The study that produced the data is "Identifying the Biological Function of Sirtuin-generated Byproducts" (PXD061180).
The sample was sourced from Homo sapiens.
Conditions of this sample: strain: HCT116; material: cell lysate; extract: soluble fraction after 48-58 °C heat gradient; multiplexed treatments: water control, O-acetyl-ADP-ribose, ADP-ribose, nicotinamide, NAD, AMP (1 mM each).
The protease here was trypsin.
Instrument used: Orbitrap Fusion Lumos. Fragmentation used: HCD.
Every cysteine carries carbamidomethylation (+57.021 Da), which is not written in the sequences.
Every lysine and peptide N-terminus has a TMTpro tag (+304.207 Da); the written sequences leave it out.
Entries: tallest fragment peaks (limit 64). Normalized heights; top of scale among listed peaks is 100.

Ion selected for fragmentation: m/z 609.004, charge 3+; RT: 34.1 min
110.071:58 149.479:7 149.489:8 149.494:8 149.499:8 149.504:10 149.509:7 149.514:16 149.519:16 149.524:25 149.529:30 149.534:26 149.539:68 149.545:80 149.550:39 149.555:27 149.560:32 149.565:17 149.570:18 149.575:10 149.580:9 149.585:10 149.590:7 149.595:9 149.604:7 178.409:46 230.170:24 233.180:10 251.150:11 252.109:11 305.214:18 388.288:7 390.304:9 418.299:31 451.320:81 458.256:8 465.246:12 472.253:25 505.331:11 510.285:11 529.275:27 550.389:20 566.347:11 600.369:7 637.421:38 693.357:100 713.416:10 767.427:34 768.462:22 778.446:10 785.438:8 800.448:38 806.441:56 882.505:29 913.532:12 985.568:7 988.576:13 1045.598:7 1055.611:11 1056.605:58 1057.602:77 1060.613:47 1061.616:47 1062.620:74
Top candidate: CLDIHNMSVK
Assignment confidence: confident
Formula: C66[13C]14H135N17[15N]4O22S2; Calculated mass: 1823.9883 Da; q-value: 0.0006; Observed mass: 1823.990 Da; Peptide ends: one end was not made by the enzyme; Residues the ladder does not order: L2-D3
Fragment matches:
110.071 58 imm. H
149.479 7 ?
149.489 8 ?
149.494 8 ?
149.499 8 ?
149.504 10 ?
149.509 7 ?
149.514 16 ?
149.519 16 ?
149.524 25 ?
149.529 30 ?
149.534 26 ?
149.539 68 ?
149.545 80 ?
149.550 39 ?
149.555 27 ?
149.560 32 ?
149.565 17 ?
149.570 18 ?
149.575 10 ?
149.580 9 ?
149.585 10 ?
149.590 7 ?
149.595 9 ?
149.604 7 ?
178.409 46 ?
230.170 24 ?
233.180 10 ?
251.150 11 ?
252.109 11 ?
305.214 18 tag ion
388.288 7 ?
390.304 9 ?
418.299 31 ?
451.320 81 y1
458.256 8 ?
465.246 12 b1
472.253 25 b5^2+
505.331 11 ?
510.285 11 y6^2+
529.275 27 b6^2+
550.389 20 y2
566.347 11 ?
600.369 7 ?
637.421 38 y3
693.357 100 b3
713.416 10 ?
767.427 34 ?
768.462 22 y4
778.446 10 a4
785.438 8 ?
800.448 38 ?
806.441 56 b4
882.505 29 y5
913.532 12 ?
985.568 7 ?
988.576 13 ?
1045.598 7 ?
1055.611 11 ?
1056.605 58 ?
1057.602 77 ?
1060.613 47 ?
1061.616 47 ?
1062.620 74 ?